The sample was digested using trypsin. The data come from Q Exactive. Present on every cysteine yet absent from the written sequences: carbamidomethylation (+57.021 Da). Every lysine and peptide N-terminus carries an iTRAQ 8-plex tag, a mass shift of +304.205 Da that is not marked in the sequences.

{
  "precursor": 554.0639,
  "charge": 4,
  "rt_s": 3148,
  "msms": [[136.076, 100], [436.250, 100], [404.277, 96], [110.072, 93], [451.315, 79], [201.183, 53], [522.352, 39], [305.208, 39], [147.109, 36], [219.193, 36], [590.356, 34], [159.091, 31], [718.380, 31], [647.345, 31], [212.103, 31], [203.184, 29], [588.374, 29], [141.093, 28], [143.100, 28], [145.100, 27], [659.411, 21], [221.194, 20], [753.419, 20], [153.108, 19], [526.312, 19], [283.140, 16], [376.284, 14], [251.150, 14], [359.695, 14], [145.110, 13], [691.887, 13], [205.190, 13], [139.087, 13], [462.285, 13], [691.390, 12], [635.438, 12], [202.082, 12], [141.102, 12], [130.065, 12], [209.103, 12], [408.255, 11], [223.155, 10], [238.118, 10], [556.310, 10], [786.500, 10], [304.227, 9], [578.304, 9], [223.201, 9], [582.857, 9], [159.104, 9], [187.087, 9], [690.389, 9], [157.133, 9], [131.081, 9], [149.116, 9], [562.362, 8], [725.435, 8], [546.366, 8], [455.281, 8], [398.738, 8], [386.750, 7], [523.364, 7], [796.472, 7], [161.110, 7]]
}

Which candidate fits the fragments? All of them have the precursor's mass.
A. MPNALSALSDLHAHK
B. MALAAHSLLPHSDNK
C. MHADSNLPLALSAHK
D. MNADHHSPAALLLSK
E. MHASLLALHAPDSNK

Best fit: A
b and y ions matched to peaks: 11 for A, 2 for B, 4 for C, 2 for D and 2 for E.

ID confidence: 99%
Ion assignments: Imm-H (110.072); internal-PNA (283.140); cleaved tag (305.208); y4++ (398.738); a1 (408.255); b1 (436.250); y1 (451.315); y5++ (455.281); y7++ (556.310); y2 (588.374); b3 (647.345); y3 (659.411); a4 (690.389); y10++ (691.887); b4 (718.380); y4 (796.472)